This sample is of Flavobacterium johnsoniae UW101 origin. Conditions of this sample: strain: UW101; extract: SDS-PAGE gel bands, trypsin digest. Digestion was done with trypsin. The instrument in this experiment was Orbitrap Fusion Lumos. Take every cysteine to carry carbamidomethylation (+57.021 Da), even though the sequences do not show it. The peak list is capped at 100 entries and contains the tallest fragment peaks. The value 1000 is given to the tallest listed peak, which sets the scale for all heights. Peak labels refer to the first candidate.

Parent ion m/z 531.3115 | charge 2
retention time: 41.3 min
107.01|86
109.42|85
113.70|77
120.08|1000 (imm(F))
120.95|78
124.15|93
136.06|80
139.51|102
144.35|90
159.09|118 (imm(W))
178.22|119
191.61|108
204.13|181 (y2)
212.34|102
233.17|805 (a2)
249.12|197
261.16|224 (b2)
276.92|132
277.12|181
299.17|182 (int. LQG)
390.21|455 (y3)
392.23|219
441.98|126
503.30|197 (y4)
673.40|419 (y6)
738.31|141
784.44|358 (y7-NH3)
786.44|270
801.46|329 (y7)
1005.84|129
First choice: FLQGLLWGK
Conf.: 99%
PTMs: none; Molecular formula: C53H80N12O11; Precursor error: +1.4 ppm; Matched intensity: 64%; Cleavages seen: 5 of 8; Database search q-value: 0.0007; Precursor neutral mass: 1060.608 Da